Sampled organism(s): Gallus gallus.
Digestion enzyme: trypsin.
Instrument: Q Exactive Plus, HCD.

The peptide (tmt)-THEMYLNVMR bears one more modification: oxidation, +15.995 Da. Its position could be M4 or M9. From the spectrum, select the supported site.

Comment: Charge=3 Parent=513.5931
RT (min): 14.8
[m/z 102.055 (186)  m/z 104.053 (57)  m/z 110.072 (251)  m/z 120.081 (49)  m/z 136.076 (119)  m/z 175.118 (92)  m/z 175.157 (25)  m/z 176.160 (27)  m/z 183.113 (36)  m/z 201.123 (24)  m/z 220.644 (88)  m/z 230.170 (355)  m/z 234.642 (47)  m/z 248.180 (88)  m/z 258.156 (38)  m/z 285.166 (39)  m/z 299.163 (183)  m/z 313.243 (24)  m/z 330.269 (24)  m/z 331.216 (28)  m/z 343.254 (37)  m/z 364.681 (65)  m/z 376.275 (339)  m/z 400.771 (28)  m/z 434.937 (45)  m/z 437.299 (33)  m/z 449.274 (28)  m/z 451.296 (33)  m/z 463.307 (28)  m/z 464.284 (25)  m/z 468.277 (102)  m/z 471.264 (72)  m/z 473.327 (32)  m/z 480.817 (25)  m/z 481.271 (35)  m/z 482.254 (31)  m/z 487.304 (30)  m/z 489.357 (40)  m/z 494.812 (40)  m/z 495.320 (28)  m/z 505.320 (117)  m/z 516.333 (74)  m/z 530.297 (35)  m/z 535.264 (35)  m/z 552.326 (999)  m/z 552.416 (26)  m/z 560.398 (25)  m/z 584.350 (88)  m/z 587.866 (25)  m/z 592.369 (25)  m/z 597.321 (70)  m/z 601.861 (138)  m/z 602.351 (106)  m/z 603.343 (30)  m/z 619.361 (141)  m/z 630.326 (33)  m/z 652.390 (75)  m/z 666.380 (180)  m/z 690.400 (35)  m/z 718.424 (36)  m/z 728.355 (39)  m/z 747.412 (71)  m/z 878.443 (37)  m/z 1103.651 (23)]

M9, not M4, is consistent with b4^2 at 364.681, y4 at 535.264 and b4 at 728.355. It sits on M9: (tmt)-THEMYLNVM(ox)R.

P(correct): 98%
Assignments:
102.055,imm. E
104.053,imm. M
110.072,imm. H
136.076,imm. Y
175.118,y1
230.170,tag ion
234.642,b2^2
258.156,y2-64
299.163,b3^2
331.216,b1
364.681,b4^2
468.277,b2
471.264,y4-64
535.264,y4
584.350,y5-64
597.321,b3
728.355,b4
747.412,y6-64